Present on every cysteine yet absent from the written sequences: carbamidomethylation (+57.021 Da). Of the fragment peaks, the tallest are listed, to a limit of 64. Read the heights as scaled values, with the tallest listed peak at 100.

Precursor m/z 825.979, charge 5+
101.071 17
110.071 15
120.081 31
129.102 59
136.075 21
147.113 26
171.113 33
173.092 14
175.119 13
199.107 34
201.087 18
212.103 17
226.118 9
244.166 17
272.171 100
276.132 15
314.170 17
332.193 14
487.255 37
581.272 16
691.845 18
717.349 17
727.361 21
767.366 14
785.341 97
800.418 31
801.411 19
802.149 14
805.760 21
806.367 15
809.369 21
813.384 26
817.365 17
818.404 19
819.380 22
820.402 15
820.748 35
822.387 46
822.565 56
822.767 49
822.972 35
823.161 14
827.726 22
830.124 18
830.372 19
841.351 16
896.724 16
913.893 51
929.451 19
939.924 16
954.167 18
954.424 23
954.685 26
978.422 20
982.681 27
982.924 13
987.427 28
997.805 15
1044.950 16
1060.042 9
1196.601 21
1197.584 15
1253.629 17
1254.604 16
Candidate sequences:
#1 TPNGPNIDKKEEDLEDKNNFGAEPPHQNGECYPNEK with an M+1 precursor (confidence 0.55)
Explained peaks: 785.341 is y13++, 129.102 is y1-H2O+, 913.893 is y16++, 822.387 is parent-NH3^5, 487.255 is y4+, 199.107 is b2+, 171.113 is a2+, 120.081 is immonium F, 987.427 is y17++, 147.113 is y1+, 136.075 is immonium Y, 809.369 is b8+, 978.422 is y17-H2O++, 101.071 is immonium Q, 581.272 is b6+, 841.351 is y14-NH3++, 110.071 is immonium H, 276.132 is FGA internal

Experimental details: Organism(s): Homo sapiens. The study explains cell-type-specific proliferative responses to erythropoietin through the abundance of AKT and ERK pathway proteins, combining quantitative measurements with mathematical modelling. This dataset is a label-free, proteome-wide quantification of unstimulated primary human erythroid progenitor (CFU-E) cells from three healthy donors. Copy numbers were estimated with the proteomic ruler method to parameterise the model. Sample conditions: strain: primary erythroid progenitor (CFU-E) cells; material: whole cell lysate; clinical group: healthy donor; treatment: unstimulated, growth factor deprived; method: label-free LC-MS/MS, Q Exactive. Cleavage enzyme: trypsin. The technique used to fragment the peptides was HCD.